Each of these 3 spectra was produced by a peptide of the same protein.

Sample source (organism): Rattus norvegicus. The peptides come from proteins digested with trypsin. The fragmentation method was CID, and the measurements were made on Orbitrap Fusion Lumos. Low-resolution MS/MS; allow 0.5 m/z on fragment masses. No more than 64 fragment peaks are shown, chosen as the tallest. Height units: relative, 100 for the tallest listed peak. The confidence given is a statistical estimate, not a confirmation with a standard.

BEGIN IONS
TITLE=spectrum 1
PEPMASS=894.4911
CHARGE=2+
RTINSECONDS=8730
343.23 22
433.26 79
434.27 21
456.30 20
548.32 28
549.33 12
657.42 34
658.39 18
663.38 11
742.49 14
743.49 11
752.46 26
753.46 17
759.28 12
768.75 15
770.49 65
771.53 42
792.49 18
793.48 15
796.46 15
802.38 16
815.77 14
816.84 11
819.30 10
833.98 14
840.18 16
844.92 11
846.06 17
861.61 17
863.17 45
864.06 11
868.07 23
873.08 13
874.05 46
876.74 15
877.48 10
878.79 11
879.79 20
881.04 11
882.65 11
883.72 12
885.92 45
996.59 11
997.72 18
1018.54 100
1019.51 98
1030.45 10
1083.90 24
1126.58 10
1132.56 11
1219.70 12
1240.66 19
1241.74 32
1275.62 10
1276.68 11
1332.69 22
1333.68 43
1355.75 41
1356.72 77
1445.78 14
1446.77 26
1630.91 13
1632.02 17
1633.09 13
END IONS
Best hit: (+229.16)-LIGGSIPEEDDGK(+229.16)
Est. probability: 0.99
Fragment ions: 343.23: b1, 433.26: y2, 434.27: y2 iso1, 456.30: b2, 548.32: y3, 549.33: y3 iso1, 657.42: b5, 658.39: b5 iso1, 663.38: y4, 742.49: a6, 752.46: b6-H2O, 770.49: b6, 771.53: b6 iso1, 792.49: y5, 885.92: prec-H2O++, 996.59: b8, 1018.54: y7, 1240.66: b10, 1275.62: y10, 1332.69: y11, 1355.75: b11, 1445.78: y12

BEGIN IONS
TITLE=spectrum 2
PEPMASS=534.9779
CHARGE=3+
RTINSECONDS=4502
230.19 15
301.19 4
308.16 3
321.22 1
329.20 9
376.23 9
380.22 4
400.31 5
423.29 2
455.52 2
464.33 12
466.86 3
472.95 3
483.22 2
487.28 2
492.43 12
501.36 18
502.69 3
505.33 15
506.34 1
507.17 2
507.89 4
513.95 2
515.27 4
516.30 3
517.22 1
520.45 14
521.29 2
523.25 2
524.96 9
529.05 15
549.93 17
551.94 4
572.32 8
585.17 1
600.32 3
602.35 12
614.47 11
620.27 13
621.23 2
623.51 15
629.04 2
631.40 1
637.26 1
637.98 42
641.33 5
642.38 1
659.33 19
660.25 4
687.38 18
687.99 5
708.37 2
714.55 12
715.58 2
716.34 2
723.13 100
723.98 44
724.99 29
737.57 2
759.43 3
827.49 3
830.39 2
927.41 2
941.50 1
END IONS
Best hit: (+229.16)-VATASPARDEK(+229.16)
Est. probability: 0.99
Fragment ions: 301.19: a1, 329.20: b1, 376.23: y1, 400.31: b2, 472.95: y6++, 487.28: y2-H2O, 492.43: b8++, 501.36: b3, 505.33: y2, 506.34: y2 iso1, 529.05: prec-H2O+++, 549.93: b9++, 551.94: y8++, 572.32: b4, 602.35: y9++ or y3-H2O, 614.47: b10++, 620.27: y3, 621.23: y3 iso1, 637.98: y10++, 641.33: b5-H2O, 642.38: b5-H2O iso1, 659.33: b5, 660.25: b5 iso1, 759.43: y4-NH3, 827.49: b7

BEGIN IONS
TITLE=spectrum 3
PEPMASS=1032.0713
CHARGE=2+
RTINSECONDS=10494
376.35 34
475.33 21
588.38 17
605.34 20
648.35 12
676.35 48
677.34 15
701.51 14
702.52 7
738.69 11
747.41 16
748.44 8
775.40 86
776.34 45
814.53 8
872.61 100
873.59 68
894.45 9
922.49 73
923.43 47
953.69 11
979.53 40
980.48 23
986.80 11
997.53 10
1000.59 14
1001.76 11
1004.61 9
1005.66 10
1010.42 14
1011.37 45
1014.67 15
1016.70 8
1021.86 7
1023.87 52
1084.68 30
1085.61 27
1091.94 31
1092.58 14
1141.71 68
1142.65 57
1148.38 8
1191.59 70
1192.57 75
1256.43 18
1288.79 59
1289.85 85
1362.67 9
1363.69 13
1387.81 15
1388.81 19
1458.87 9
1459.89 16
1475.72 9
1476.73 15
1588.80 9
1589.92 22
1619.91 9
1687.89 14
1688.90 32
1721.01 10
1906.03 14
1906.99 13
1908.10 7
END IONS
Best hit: (+229.16)-NTC(+57.02)AVFGPDGNLLVK(+229.16)
Est. probability: 0.99
Fragment ions: 376.35: y1, 475.33: y2, 588.38: y3 or b3-NH3, 605.34: b3, 648.35: a4, 676.35: b4, 677.34: b4 iso1, 701.51: y4, 702.52: y4 iso1, 747.41: a5, 775.40: b5, 776.34: b5 iso1, 872.61: y6, 873.59: y6 iso1, 894.45: a6, 922.49: b6, 923.43: b6 iso1, 979.53: b7, 980.48: b7 iso1, 1084.68: y8, 1141.71: y9, 1142.65: y9 iso1, 1191.59: b9, 1288.79: y10, 1362.67: b11, 1387.81: y11, 1458.87: y12, 1475.72: b12, 1588.80: b13, 1687.89: b14

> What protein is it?
Omega-amidase NIT2 (Nit2, Q497B0).

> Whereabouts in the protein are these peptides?
LIGGSIPEEDDGK (80-92), NTCAVFGPDGNLLVK (95-109), VATASPARDEK (203-213).

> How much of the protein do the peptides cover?
14% (39 of 276 residues).